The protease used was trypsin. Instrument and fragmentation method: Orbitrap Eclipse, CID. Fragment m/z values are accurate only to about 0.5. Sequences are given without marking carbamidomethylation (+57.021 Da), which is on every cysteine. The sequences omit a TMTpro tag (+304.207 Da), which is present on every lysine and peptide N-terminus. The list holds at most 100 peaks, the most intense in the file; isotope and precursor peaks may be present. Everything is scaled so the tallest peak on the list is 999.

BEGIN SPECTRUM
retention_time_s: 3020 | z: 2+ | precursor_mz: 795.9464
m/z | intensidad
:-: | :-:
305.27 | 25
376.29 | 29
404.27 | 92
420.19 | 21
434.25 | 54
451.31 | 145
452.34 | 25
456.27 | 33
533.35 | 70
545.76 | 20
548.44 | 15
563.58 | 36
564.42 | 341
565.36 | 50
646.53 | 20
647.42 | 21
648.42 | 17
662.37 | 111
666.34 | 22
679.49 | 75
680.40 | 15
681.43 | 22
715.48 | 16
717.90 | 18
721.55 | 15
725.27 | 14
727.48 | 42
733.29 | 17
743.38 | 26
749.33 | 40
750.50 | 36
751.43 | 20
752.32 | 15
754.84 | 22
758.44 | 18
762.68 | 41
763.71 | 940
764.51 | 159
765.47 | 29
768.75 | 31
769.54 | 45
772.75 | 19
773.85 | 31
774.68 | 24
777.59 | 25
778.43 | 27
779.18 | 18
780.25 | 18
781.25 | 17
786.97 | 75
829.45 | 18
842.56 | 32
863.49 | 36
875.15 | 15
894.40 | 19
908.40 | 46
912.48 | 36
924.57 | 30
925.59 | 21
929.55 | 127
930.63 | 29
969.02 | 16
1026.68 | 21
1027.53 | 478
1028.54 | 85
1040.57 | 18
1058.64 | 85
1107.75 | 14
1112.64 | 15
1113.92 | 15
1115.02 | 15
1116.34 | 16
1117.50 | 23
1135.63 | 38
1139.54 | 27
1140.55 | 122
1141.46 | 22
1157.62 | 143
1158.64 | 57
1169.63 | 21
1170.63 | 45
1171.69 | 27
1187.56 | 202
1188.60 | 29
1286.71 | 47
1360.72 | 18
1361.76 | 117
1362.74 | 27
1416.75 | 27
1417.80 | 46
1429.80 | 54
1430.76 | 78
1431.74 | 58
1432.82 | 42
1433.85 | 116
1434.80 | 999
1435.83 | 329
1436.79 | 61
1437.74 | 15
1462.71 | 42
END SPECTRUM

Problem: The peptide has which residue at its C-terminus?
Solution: Lysine (K)

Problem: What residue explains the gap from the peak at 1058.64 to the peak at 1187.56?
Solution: Between the peaks lies a gap of 128.92, matching glutamate (E), for which the residue mass is 129.04.

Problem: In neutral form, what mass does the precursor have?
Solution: Neutral mass: 1589.878 Da; formula: (m/z − 1.00728) × 2.

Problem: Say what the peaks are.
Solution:
mz,ion
451.31,y(1) +K
564.42,y(2) +L
679.49,y(3) +D
842.56,y(4) +Y
929.55,y(5) +S
1058.64,y(6) +E
1187.56,y(7) +E
404.27,b(1) +V
533.35,b(2) +E
662.37,b(3) +E
749.33,b(4) +S
1027.53,b(6) +YD
1140.55,b(7) +L
434.25,y(1)-NH3
1169.63,y(7)-H2O
1170.63,y(7)-NH3
376.29,a(1)
786.97,p-H2O 2+
452.34,y(1) isotope
565.36,y(2) isotope
680.40,y(3) isotope
930.63,y(5) isotope
1028.54,b(6) isotope
1141.46,b(7) isotope
1171.69,y(7)-NH3 isotope
1188.60,y(7) isotope

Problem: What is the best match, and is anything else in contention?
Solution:
#1 VEESYDLK	high, 99%

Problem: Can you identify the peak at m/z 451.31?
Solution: The ion y(1) gives the peak at m/z 451.31; it corresponds to the last residue (K), charge 1+.

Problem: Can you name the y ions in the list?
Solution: y1, y2, y3, y4, y5, y6 and y7.